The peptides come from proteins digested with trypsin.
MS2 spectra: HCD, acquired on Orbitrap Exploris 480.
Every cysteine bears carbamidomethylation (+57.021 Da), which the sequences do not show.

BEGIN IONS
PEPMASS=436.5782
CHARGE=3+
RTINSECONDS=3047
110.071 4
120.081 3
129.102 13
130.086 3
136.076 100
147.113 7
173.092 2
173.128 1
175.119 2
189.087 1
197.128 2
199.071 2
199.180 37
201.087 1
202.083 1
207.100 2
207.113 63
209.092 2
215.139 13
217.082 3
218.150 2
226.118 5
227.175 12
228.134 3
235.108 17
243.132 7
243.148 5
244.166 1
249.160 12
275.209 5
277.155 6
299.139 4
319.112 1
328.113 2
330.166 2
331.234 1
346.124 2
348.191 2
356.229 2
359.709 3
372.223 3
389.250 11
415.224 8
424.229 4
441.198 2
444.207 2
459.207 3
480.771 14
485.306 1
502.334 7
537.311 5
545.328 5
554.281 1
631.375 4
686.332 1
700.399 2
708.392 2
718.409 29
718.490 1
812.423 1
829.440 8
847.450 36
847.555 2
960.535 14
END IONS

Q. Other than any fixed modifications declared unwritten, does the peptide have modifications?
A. None to report.

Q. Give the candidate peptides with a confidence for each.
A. AYLLESEINKK
Confidence: near certain, 99%

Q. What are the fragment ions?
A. 129.102 [y1-H2O+] | 130.086 [y1-NH3+] | 136.076 [Imm-Y] | 147.113 [y1+] | 189.087 [int. ES-CO] | 199.071 [int. ES-H2O] | 199.180 [int. LL-CO] | 207.113 [a2+] | 215.139 [int. LE-CO] | 217.082 [int. ES] | 227.175 [int. LL] | 228.134 [int. IN] | 235.108 [b2+] | 243.132 [int. LE] | 249.160 [int. YL-CO] | 275.209 [y2+] | 277.155 [int. YL] | 328.113 [int. ESE-H2O] | 330.166 [int. LES] | 346.124 [int. ESE] | 348.191 [b3+] | 356.229 [int. INK] | 359.709 [y6++] | 372.223 [y3-NH3+] | 389.250 [y3+] | 415.224 [y7-H2O++] | 424.229 [y7++] | 444.207 [int. SEIN] | 459.207 [int. LESE] | 480.771 [y8++] | 485.306 [y4-NH3+] | 502.334 [y4+] | 537.311 [y9++] | 631.375 [y5+] | 700.399 [y6-H2O+] | 718.409 [y6+] | 829.440 [y7-H2O+] | 847.450 [y7+] | 960.535 [y8+]

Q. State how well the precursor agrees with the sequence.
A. The calculated m/z comes out at 436.5784, for an error of -0.4 ppm.

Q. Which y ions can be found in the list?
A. y1, y2, y3, y4, y5, y6, y7, y8 and y9.